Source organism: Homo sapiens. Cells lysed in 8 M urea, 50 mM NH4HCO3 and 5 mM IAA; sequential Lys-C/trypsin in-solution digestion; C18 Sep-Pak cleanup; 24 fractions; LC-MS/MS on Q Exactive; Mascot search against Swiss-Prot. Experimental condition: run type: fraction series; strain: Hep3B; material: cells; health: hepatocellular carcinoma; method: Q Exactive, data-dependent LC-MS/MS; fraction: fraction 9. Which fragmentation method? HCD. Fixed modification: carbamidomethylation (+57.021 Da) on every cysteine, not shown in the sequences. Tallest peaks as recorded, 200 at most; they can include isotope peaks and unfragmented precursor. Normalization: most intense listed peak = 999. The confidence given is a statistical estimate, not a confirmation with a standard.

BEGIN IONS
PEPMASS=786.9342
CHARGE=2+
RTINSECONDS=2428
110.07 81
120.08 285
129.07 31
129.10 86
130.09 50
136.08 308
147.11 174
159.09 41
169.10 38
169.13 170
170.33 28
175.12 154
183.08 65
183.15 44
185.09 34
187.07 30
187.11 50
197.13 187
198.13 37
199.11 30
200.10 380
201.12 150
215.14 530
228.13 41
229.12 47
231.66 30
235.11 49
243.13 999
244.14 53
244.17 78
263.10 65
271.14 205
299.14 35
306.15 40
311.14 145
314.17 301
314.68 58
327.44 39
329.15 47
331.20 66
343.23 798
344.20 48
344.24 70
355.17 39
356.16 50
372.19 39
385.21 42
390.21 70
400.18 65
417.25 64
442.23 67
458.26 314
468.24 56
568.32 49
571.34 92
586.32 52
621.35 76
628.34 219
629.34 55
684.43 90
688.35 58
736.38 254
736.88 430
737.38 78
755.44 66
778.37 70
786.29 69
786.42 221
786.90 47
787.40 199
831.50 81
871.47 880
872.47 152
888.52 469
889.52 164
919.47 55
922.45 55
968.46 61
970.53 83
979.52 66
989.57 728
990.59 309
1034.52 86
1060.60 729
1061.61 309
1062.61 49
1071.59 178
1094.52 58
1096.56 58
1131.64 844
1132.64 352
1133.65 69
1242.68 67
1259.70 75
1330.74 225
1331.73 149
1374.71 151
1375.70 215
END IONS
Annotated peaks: 147.11: y1 +K, 343.23: y3 +PV, 458.26: y4 +D, 571.34: y5 +L, 684.43: y6 +L, 831.50: y7 +F, 888.52: y8 +G, 989.57: y9 +T, 1060.60: y10 +A, 1131.64: y11 +A, 1259.70: y12 +Q, 1330.74: y13 +A, 243.13: b2 +LE, 314.17: b3 +A, 442.23: b4 +Q, 129.10: y1-H2O, 130.09: y1-NH3, 1242.68: y12-NH3, 621.35: y12-H2O++, 215.14: a2, 169.13: int. PV-CO, 197.13: int. PV, 200.10: int. AQ, 201.12: int. LD-CO, 229.12: int. LD, 271.14: int. AQA, 306.15: int. TGF, 311.14: int. EAQ-H2O, 329.15: int. EAQ, 372.19: int. QAAT, 400.18: int. EAQA, 120.08: imm(F), 198.13: int. PV isotope, 244.14: b2 isotope, 344.24: y3 isotope, 889.52: y8 isotope, 1061.61: y10 isotope, 1062.61: y10 2nd isotope, 1132.64: y11 isotope, 1133.65: y11 2nd isotope
Suggested sequence: LEAQAATGFLLDPVK
Posterior probability: 0.99
Explained intensity: 61%; Source protein: Plectin (PLEC, Q15149); Taxon: Homo sapiens; Precursor neutral mass: 1571.854 Da
Probably mixed in: EIFLTVPVGGGESLR, 2+, precursor 787.43. Ions: 175.12: y1, 390.21: b3, 871.47: y9, 970.53: y10, 1071.59: y11, 1331.73: y13